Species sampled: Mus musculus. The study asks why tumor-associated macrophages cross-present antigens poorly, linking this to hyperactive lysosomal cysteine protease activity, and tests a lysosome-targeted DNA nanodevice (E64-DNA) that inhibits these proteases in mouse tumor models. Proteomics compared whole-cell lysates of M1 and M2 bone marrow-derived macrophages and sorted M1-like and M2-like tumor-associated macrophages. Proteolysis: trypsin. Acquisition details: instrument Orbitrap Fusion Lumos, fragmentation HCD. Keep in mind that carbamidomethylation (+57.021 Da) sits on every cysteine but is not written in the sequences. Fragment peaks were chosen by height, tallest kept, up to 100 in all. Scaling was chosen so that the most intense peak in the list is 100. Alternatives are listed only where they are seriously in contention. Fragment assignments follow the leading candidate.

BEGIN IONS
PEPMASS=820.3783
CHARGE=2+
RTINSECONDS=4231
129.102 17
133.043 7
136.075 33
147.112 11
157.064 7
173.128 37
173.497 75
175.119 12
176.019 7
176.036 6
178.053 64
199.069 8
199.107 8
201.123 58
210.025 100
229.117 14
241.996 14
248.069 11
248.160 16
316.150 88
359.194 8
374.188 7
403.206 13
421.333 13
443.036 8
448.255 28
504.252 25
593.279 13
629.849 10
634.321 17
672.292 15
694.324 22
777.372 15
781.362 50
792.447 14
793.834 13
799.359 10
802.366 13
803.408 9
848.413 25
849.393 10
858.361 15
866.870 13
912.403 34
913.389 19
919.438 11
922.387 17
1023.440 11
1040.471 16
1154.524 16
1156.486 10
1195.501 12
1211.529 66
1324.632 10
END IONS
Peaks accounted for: 316.150 (b3), 1211.529 (y11), 201.123 (b2), 781.362 (y7), 173.128 (a2), 912.403 (y8), 694.324 (y6), 129.102 (y1-H2O), 248.160 (y2), 1040.471 (y9), 593.279 (y5), 1023.440 (y9-NH3), 147.112 (y1), 359.194 (y3-H2O)
Plausible peptides:
  SLDIGNQMSTSEETK (prob. 0.99)
PTMs: none; Chemical formula: C65H110N18O29S; Theoretical neutral mass: 1638.7407 Da; Mass error: +0.8 ppm; Matched intensity: 38%; Bond coverage: 10 of 14; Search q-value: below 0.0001; From protein: SCY1-like protein 2 (Scyl2, Q8CFE4); Protein's organism: Mus musculus; Residues whose order the peaks leave open: S1-L2, G5-N6, S11-E13